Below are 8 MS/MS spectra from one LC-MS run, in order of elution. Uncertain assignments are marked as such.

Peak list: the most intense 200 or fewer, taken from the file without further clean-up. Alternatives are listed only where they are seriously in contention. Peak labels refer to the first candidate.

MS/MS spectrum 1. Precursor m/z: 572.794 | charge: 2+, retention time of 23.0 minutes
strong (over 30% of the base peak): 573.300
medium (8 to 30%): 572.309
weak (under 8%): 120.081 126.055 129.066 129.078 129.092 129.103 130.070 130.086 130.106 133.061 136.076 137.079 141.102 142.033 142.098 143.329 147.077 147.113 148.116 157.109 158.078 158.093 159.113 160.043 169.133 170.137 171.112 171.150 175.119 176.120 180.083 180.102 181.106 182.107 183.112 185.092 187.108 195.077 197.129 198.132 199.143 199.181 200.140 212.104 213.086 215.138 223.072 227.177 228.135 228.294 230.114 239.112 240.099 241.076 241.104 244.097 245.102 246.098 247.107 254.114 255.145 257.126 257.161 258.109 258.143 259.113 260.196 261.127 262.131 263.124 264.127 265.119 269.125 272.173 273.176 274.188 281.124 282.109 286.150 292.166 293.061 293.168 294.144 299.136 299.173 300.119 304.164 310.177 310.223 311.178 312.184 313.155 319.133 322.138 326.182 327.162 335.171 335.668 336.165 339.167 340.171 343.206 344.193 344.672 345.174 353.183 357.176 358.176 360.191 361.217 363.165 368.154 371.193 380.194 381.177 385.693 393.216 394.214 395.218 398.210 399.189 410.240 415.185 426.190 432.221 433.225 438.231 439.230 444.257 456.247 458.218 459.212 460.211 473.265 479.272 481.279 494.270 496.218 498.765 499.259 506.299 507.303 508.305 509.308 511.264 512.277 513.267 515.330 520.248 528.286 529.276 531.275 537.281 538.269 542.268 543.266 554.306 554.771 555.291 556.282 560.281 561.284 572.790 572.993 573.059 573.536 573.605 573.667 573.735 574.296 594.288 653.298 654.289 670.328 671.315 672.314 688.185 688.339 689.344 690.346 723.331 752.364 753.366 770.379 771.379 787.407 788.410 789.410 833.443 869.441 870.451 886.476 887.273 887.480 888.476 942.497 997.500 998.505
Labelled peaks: y_1 at 175.119, y_6 at 787.407, y_5 at 688.339, b_2-18 at 240.099, y_7 at 886.476, b_2 at 258.109, b_3-18 at 339.167, y_6+i at 788.410, y_4 at 560.281, y_7+i at 887.480, y_5+i at 689.344, y_5-17 at 671.315, y_1-17 at 158.093, b_3 at 357.176, y_3 at 432.221, y_5-18 at 670.328, int(VV-28) at 171.150, y_4+i at 561.284, y_6+2i at 789.410, y_2 at 304.164, y_4-18+i at 543.266, int(QV) at 228.135, y_5-17+i at 672.314, y_7+2i at 888.476, b_3-18+i at 340.171, y_5-18^2 at 335.668, a_2 at 230.114, b_2+i at 259.113, y_6-17 at 770.379, b_2-18+i at 241.104, b_4-18 at 438.231, y_4-18 at 542.268, y_5+2i at 690.346, y_8-18^2 at 498.765, y_7-17 at 869.441, int(QQ) at 257.126, y_8-17 at 997.500, b_3+i at 358.176, int(VV) at 199.143, y_7-17+i at 870.451, y_8-17+i at 998.505, y_6-17^2 at 385.693, y_1-18 at 157.109, y_2-18 at 286.150, y_6-17+i at 771.379, y_3+i at 433.225, int(QV-28) at 200.140, y_8-17^2 at 499.259, y_5^2 at 344.672, y_5^2+i at 345.174, b_4-18+i at 439.230, b_4 at 456.247
Putative peptide: EQVVQQQER via the M+1 peak [near certain]
Cleavages seen: 7 of 8

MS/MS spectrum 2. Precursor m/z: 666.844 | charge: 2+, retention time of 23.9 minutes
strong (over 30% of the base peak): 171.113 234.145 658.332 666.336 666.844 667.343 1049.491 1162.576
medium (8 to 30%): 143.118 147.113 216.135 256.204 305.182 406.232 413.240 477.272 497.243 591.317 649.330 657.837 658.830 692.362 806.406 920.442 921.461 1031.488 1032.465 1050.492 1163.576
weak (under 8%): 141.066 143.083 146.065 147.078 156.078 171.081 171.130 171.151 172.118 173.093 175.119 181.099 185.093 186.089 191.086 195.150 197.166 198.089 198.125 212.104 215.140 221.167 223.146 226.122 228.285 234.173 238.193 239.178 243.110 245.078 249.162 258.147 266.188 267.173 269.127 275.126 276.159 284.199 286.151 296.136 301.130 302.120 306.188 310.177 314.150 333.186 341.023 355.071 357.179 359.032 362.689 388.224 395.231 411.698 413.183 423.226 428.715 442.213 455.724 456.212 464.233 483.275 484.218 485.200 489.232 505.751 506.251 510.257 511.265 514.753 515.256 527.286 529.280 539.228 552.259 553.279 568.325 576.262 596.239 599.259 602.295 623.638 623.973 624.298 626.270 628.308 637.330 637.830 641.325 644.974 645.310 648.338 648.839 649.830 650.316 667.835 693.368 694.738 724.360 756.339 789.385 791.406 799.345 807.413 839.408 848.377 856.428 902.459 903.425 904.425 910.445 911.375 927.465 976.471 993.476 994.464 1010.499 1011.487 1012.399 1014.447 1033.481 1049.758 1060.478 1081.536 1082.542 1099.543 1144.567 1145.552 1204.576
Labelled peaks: p^2+i at 667.343, p^2 at 666.844, y_10 at 1049.491, p-17^2 at 658.332, y_2 at 234.145, b_1 at 171.113, y_11 at 1162.576, y_10+i at 1050.492, p-17^2+i at 658.830, y_1 at 147.113, y_3 at 305.182, y_9 at 920.442, p-18^2 at 657.837, y_4 at 406.232, y_11+i at 1163.576, a_1 at 143.118, y_7 at 692.362, y_8 at 806.406, y_10-17 at 1032.465, y_10-18 at 1031.488, y_2-18 at 216.135, b_3 at 413.240, y_5 at 477.272, y_6 at 591.317, a_2 at 256.204, b_2 at 284.199, b_8 at 927.465, b_9-17^2 at 506.251, b_9-18 at 1010.499, b_7 at 856.428, y_9-17 at 903.425, b_2-17 at 267.173, b_9-18^2 at 505.751, b_10-18 at 1081.536, y_7+i at 693.368, b_3-18 at 395.231, y_11-17 at 1145.552, b_8-17 at 910.445, b_2-18 at 266.188, b_8-17^2 at 455.724, b_4-17 at 510.257, b_6-18^2 at 362.689, y_8+i at 807.413, int(NA) at 186.089, b_5-17 at 624.298, b_9-17 at 1011.487, b_8^2 at 464.233, b_7-17 at 839.408, b_4 at 527.286, b_5 at 641.325, int(AT) at 173.093, b_10-18+i at 1082.542, b_10 at 1099.543, y_11-18 at 1144.567, y_9-17+i at 904.425, y_3+i at 306.188, y_4-18 at 388.224, y_8-17 at 789.385, b_9^2+i at 515.256, int(LEN) at 357.179, b_1+i at 172.118, b_9^2 at 514.753, b_6-18 at 724.360, b_7^2 at 428.715
Putative peptide: (ac)-KLENNTNATASK [very likely]
Cleavages seen: 11 of 11

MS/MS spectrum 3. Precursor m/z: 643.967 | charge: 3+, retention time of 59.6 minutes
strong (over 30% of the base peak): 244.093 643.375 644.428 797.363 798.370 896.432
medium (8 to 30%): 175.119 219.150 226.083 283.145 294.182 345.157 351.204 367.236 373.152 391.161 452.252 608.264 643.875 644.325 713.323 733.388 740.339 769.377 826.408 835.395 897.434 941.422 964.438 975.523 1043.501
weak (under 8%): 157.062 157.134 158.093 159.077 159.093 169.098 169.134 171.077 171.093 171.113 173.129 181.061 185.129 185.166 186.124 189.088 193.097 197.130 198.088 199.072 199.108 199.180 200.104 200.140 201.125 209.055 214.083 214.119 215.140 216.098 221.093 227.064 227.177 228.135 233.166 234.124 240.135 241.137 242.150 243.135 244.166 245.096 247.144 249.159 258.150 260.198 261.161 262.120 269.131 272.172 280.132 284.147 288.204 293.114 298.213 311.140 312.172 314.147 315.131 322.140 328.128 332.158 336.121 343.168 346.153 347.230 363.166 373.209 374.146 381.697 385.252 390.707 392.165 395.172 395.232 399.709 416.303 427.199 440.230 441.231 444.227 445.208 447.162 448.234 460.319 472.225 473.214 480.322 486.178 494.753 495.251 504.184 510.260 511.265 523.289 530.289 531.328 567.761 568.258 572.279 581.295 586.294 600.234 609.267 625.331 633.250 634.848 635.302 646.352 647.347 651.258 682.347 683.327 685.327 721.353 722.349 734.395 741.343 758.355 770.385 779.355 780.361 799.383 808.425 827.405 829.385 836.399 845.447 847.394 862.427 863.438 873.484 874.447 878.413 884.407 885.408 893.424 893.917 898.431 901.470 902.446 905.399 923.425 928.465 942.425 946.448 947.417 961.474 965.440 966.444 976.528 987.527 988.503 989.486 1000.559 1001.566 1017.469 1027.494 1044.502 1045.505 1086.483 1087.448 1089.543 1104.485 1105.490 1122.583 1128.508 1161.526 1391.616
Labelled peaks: y_9 at 941.422, b_8 at 826.408, b_7 at 713.323, y_2 at 294.182, y_7 at 769.377, y_10 at 1104.485, b_6 at 600.234, y_5 at 581.295, y_6 at 682.347, y_8 at 884.407, y_16^2 at 893.424, y_3 at 395.232, y_4 at 510.260, b_9 at 989.486, y_9+i at 942.425, a_7 at 685.327, b_8+i at 827.405, y_10+i at 1105.490, b_3-18 at 214.083, a_9 at 961.474, y_9-18 at 923.425, y_4+i at 511.265, b_11 at 1161.526, y_8+i at 885.408, y_10-18 at 1086.483, y_10-17 at 1087.448, y_7+i at 770.385
Putative peptide: GSSD(-h2o)DRIIYGDSTADTFK [long shot] or GSSDD(-h2o)RIIYGDSTADTFK [long shot] or GSS(-h2o)DDRIIYGDSTADTFK [long shot]

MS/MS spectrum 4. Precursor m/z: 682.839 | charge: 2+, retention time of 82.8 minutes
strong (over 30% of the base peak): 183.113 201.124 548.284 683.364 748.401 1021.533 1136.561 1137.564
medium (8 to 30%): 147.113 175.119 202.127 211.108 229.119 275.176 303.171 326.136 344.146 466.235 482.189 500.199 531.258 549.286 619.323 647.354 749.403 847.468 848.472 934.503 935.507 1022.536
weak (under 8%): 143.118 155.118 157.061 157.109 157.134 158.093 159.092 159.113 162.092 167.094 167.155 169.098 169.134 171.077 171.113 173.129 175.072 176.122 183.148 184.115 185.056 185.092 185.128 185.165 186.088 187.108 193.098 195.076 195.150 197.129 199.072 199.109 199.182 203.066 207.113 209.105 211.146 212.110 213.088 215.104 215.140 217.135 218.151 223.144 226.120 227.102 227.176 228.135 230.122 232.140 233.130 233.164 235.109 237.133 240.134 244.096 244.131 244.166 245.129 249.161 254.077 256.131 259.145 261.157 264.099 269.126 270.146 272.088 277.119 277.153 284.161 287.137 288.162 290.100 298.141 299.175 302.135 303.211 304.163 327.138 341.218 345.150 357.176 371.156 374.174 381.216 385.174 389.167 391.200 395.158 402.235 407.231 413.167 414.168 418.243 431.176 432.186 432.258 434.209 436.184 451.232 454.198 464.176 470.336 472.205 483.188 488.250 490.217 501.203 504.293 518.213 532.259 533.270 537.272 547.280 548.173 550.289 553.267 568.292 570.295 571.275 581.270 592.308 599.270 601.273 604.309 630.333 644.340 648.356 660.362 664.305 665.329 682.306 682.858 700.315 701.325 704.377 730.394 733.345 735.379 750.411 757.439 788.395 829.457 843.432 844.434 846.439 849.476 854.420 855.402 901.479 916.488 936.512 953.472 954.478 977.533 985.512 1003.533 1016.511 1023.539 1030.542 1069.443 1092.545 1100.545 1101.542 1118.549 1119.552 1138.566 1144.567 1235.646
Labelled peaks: a_2 at 201.124, y_4 at 548.284, y_10 at 1136.561, y_6 at 748.401, y_10+i at 1137.564, y_9 at 1021.533, y_7 at 847.468, b_2-18 at 211.108, y_1 at 175.119, b_2 at 229.119, y_8 at 934.503, y_6+i at 749.403, b_3 at 344.146, y_5 at 647.354, y_9+i at 1022.536, y_4-17 at 531.258, y_4+i at 549.286, y_7+i at 848.472, y_8+i at 935.507, b_3-18 at 326.136, b_5-18 at 500.199, a_2+i at 202.127, y_10+2i at 1138.566, int(SV) at 187.108, b_4-18 at 413.167, y_5+i at 648.356, y_4-17+i at 532.259, y_10-18 at 1118.549, b_4 at 431.176, int(DSS-18) at 272.088, int(DS) at 203.066, b_7-18 at 700.315, int(SV-28) at 159.113, y_10-18+i at 1119.552, int(VDS) at 302.135, y_9+2i at 1023.539, y_6+2i at 750.411, b_5-18+i at 501.203, int(PF) at 245.129, int(VP) at 197.129, b_6-18 at 599.270, b_3+i at 345.150, int(PF-28) at 217.135, y_8+2i at 936.512, int(SV-18) at 169.098, int(PFE) at 374.174, b_5 at 518.213, b_2-18+i at 212.110, int(VP-28) at 169.134, int(VD) at 215.104, y_2-17 at 287.137, y_1-17 at 158.093, b_3-18+i at 327.138, y_2 at 304.163, int(SS) at 175.072, b_2+i at 230.122, y_7+2i at 849.476, y_1+i at 176.122, y_3 at 451.232, y_4+2i at 550.289, int(VDSS) at 389.167, y_8-18 at 916.488, a_5 at 490.217, b_4-18+i at 414.168, y_6-18 at 730.394, y_3-17 at 434.209, y_5-17 at 630.333, int(DSS) at 290.100, int(SS-18) at 157.061, int(DS-18) at 185.056, int(FE) at 277.119, y_7-18 at 829.457, y_1-18 at 157.109
Putative peptide: (ac)-SVDSSVTVPFER [likely]

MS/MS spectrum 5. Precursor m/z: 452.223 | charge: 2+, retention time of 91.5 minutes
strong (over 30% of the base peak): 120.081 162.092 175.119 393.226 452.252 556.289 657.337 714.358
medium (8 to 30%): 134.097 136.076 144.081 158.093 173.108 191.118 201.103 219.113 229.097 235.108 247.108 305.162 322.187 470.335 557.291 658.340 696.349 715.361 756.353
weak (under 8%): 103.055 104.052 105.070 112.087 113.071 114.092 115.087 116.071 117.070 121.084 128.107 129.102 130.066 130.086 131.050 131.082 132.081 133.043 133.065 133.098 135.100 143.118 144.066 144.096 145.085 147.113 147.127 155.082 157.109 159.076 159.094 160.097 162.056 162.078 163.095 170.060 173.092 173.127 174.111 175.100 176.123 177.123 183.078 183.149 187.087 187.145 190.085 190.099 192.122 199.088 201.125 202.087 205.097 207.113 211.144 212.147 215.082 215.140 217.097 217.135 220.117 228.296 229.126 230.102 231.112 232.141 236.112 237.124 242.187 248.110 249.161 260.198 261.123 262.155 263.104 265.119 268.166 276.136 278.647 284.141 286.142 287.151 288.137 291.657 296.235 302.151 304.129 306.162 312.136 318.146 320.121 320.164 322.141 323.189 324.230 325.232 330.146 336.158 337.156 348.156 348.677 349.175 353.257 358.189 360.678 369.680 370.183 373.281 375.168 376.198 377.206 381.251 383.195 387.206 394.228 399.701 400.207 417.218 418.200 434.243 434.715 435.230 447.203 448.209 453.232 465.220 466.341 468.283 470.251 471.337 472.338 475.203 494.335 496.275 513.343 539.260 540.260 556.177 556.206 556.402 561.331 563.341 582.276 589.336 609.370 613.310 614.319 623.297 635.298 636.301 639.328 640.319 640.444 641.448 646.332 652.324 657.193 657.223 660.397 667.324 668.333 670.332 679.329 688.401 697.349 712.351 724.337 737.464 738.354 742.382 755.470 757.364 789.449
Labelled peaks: imm(F) at 120.081, a_1 at 162.092, y_6 at 714.358, y_4 at 556.289, y_5 at 657.337, y_1 at 175.119, y_3 at 393.226, a_2 at 219.113, y_6+i at 715.361, imm(Y) at 136.076, b_2 at 247.108, b_2-18 at 229.097, y_6-18 at 696.349, y_2-17 at 305.162, y_2 at 322.187, y_5+i at 658.340, y_4+i at 557.291, int(YA) at 235.108, y_1-17 at 158.093, imm(F)+i at 121.084, y_3-17 at 376.198, a_1+i at 163.095, y_6-18+i at 697.349, int(TY-28) at 237.124, b_3-18 at 330.146, y_3+i at 394.228, y_1+i at 176.123, y_5-18 at 639.328, int(GTY-18) at 304.129, b_3 at 348.156, int(TY) at 265.119, imm(R-17) at 112.087, int(TYA) at 336.158, y_2-17+i at 306.162, y_6-18^2 at 348.677, y_2+i at 323.189, y_4-17 at 539.260, int(GTY) at 322.141, a_3 at 320.164, a_2+i at 220.117, b_2+i at 248.110, y_3-17+i at 377.206, int(GT) at 159.076, int(GT-28) at 131.082, b_2-18+i at 230.102, int(YA-28) at 207.113, y_4^2 at 278.647, int(YA)+i at 236.112, y_4-17+i at 540.260, y_1-18 at 157.109, y_6-18^2+i at 349.175, b_1 at 190.085, int(TYA-18) at 318.146
Putative peptide: (ac)-FGTYAFR [very likely]
Cleavages seen: 6 of 6

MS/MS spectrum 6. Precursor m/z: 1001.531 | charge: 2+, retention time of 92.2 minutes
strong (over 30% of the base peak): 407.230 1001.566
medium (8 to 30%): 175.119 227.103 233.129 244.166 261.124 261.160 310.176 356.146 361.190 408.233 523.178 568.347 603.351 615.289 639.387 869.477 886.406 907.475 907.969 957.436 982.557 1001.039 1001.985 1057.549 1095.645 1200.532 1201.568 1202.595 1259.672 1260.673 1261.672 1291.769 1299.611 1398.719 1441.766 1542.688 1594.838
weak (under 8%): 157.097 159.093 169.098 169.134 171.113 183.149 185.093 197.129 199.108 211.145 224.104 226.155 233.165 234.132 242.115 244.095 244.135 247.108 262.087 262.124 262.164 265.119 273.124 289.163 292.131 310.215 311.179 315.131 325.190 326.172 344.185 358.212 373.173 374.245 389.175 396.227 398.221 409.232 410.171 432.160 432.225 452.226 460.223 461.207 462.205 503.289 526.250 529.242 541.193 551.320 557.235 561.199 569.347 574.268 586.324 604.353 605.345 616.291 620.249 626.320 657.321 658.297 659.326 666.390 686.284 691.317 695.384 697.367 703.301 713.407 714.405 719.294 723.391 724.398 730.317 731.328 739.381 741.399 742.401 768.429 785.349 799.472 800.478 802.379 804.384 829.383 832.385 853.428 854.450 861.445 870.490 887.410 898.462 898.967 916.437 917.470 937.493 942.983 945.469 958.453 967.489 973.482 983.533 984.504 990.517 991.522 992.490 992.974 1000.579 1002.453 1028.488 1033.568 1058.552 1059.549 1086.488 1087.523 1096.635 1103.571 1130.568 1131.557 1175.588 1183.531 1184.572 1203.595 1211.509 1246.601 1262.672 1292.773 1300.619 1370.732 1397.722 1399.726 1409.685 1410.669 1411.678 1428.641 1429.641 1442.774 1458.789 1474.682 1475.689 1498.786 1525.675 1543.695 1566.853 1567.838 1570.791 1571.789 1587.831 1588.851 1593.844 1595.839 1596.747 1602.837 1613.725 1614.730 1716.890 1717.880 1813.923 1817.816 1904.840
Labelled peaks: y_3 at 407.230, y_11+i at 1260.673, y_3+i at 408.233, b_12+i at 1398.719, y_2 at 310.176, b_14+i at 1594.838, y_5 at 603.351, y_11 at 1259.672, b_2 at 261.160, y_11+2i at 1261.672, b_12 at 1397.722, y_5+i at 604.353, b_6 at 741.399, b_12+2i at 1399.726, b_14+2i at 1595.839, b_6-18 at 723.391, b_6+i at 742.401, a_2 at 233.165, y_7 at 799.472, b_6-18+i at 724.398, b_9 at 1130.568, b_14 at 1593.844, y_2+i at 311.179, y_7+i at 800.478, b_2+i at 262.164, b_5-18 at 586.324, b_3 at 374.245, y_15-18^2 at 861.445, y_11+3i at 1262.672, b_8 at 967.489, b_4 at 503.289, y_9 at 1033.568
Putative peptide: LFIETHPEYAPVPVPYK via the M+2 peak [toss-up]

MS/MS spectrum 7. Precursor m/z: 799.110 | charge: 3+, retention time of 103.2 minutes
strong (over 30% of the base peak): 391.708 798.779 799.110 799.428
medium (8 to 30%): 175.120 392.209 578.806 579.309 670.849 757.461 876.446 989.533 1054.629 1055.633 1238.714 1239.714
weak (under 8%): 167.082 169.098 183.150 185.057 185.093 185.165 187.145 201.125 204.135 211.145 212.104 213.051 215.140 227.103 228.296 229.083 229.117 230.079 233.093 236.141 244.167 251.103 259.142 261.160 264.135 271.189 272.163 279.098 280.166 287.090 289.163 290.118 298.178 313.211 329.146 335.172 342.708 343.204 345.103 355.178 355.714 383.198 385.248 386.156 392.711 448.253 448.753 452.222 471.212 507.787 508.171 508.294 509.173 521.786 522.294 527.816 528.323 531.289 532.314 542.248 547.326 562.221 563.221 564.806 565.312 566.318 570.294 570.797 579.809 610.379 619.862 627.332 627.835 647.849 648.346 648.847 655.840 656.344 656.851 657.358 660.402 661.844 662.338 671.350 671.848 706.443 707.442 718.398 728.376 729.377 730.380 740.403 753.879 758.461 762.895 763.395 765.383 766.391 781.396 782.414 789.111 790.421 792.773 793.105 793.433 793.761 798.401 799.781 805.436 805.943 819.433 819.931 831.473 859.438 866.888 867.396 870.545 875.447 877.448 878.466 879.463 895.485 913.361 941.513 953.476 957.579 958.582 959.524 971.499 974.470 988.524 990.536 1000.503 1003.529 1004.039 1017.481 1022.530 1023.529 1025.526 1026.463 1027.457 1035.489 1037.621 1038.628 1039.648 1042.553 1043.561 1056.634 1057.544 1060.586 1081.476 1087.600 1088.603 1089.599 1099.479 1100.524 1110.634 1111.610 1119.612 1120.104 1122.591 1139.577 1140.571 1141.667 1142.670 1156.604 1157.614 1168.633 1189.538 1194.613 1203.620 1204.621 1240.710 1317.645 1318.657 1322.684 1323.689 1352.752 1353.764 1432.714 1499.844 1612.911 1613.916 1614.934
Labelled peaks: p^3+i at 799.110, p^3 at 798.779, b_6^2 at 391.708, y_10 at 1054.629, y_7 at 757.461, b_9^2 at 578.806, y_12 at 1238.714, y_10+i at 1055.633, b_6^2+i at 392.209, b_11^2 at 670.849, b_9^2+i at 579.309, y_1 at 175.120, y_12+i at 1239.714, y_7+i at 758.461, p-17^3 at 793.105, b_11^2+i at 671.350, b_9-17^2 at 570.294, p-17^3+i at 793.433, b_10^2 at 627.332, y_11 at 1141.667, b_9-17 at 1139.577, b_8^2 at 521.786, y_15 at 1612.911, y_15+i at 1613.916, b_9 at 1156.604, y_9 at 957.579, int(PS) at 185.093, b_6-17 at 765.383, b_14^2 at 819.433, y_10^2 at 527.816, b_11-18^2 at 661.844, b_13^2 at 762.895, b_11-17^2 at 662.338, b_9-17+i at 1140.571, b_14^2+i at 819.931, int(LP-28) at 183.150, b_10^2+i at 627.835, y_13 at 1352.752, b_7^2 at 448.253, y_8 at 870.545, p-17^3+2i at 793.761, int(ISA) at 272.163, b_6 at 782.414, int(PSL-18) at 280.166, y_11+i at 1142.670, b_7-17 at 878.466, int(PSL) at 298.178, b_13^2+i at 763.395, b_11-18+i at 1323.689, b_9-17^2+i at 570.797, b_2 at 313.211, b_8-17 at 1025.526, y_10+2i at 1056.634, b_9+i at 1157.614, int(SL) at 201.125, b_8 at 1042.553, int(DI) at 229.117, y_5 at 547.326, y_12+2i at 1240.710, p-18^3 at 792.773, b_6^2+2i at 392.711, int(ISAI) at 385.248, int(IT) at 215.140, b_6-17^2 at 383.198, int(PS-18) at 167.082, b_11-18 at 1322.684, b_18^2+i at 1004.039, b_9^2+2i at 579.809, y_12^2 at 619.862, b_7-17+i at 879.463, int(LP) at 211.145, y_6 at 660.402, b_13-18^2 at 753.879, y_13+i at 1353.764, int(IT-28) at 187.145, b_11^2+2i at 671.848, b_6-17+i at 766.391, int(NP) at 212.104, y_9+i at 958.582, int(IF) at 261.160, b_18^2 at 1003.529, b_7^2+i at 448.753, y_2-17 at 259.142, y_10^2+i at 528.323, int(PWA) at 355.178, b_7 at 895.485, y_14 at 1499.844, b_8+i at 1043.561, y_20^2+i at 1120.104, y_20^2 at 1119.612, b_15-17^2 at 859.438
Putative peptide: RRPWADIFNPSPSLPISAITR via the M+1 peak [near certain]
Cleavages seen: 15 of 20

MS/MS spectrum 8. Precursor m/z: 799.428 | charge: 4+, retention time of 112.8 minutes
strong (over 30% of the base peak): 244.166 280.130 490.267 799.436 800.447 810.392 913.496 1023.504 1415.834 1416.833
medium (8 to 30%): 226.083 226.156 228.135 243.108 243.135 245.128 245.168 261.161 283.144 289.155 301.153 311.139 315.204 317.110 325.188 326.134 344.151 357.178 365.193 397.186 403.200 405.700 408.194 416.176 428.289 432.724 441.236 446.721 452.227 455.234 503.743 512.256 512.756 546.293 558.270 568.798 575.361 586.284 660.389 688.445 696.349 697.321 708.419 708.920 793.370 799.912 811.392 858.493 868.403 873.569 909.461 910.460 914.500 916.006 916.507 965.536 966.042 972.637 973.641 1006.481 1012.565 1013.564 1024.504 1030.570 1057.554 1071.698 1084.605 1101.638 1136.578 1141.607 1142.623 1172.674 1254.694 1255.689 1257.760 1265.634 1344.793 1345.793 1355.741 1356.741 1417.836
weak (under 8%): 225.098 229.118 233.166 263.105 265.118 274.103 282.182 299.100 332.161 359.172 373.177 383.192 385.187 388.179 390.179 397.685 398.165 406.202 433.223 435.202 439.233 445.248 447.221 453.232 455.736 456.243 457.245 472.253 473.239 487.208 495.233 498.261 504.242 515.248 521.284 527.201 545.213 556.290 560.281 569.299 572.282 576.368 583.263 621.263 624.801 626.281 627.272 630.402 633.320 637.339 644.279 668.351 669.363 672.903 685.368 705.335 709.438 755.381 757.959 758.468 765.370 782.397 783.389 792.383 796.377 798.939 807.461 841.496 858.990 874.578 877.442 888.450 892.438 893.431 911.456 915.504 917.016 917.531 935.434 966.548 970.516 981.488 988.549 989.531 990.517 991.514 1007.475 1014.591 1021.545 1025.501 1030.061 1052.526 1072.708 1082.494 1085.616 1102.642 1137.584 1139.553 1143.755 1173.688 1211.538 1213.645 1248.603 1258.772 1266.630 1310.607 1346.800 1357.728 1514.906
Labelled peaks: y_2 at 244.166, y_13 at 1415.834, b_9 at 1023.504, p^4 at 799.436, b_7 at 810.392, y_13+i at 1416.833, b_8 at 909.461, y_12 at 1344.793, b_4 at 452.227, y_3 at 315.204, b_9^2 at 512.256, b_9+i at 1024.504, y_13^2 at 708.419, y_12+i at 1345.793, y_8 at 972.637, b_8^2 at 455.234, int(VDSN) at 416.176, b_2 at 228.135, b_7^2 at 405.700, int(IF) at 261.161, y_5 at 575.361, int(IE) at 243.135, y_17^2 at 916.006, b_7+i at 811.392, y_13^2+i at 708.920, int(DSN) at 317.110, y_17^2+i at 916.507, b_9^2+i at 512.756, y_2-18 at 226.156, y_11 at 1257.760, y_8+i at 973.641, b_8+i at 910.460, y_18^2 at 965.536, y_19^2+i at 1030.570, b_6 at 696.349, y_9 at 1071.698, b_7-17^2 at 397.186, int(NIE) at 357.178, y_13+2i at 1417.836, int(PF) at 245.128, b_9-17^2 at 503.743, b_10^2 at 568.798, y_18^2+i at 966.042, y_6 at 688.445, b_3 at 365.193, b_9-17 at 1006.481, int(SNV) at 301.153, y_4 at 428.289, b_11 at 1265.634, b_7-17 at 793.370, y_16^2 at 858.493, y_2+i at 245.168, b_8-17^2 at 446.721, b_8^2+i at 455.736, b_4+i at 453.232, y_12^2 at 672.903, b_10^2+i at 569.299, y_16^2+i at 858.990, int(SPF) at 332.161, y_18^2+2i at 966.548, y_19^2 at 1030.061, y_12+2i at 1346.800, y_11+i at 1258.772, b_9+2i at 1025.501, b_8-17 at 892.438, b_4-17 at 435.202, a_7 at 782.397, int(IF-28) at 233.166, b_9-17^2+i at 504.242, y_9+i at 1072.708, int(HS) at 225.098, b_11+i at 1266.630, y_14^2 at 757.959, int(PFNVNI) at 685.368, int(EV) at 229.118, a_6 at 668.351, y_19-17^2 at 1021.545, b_7^2+i at 406.202, b_11-17 at 1248.603, b_7-18 at 792.383, int(PFNVN) at 572.282, int(PFN) at 359.172, int(DSN-18) at 299.100, b_11^2 at 633.320, b_11-17^2 at 624.801, b_10-17^2 at 560.281, y_17^2+2i at 917.016, y_5+i at 576.368, int(ASD) at 274.103, y_14 at 1514.906, int(LAP) at 282.182, b_7-17^2+i at 397.685, b_8-17^2+i at 447.221, b_8+2i at 911.456
Putative peptide: LNHSPFNVNIEVDSNVASDAVVK(cam)IFLAPK [likely]

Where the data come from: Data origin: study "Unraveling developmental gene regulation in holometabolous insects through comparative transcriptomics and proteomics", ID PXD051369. The sample was taken from Bombyx mori. Conditions of this sample: material: whole animal; time: pupa, day 3 post-pupation; stage: pupa. Protease for the digest: trypsin. Recorded with HCD fragmentation (instrument: Orbitrap Exploris 480).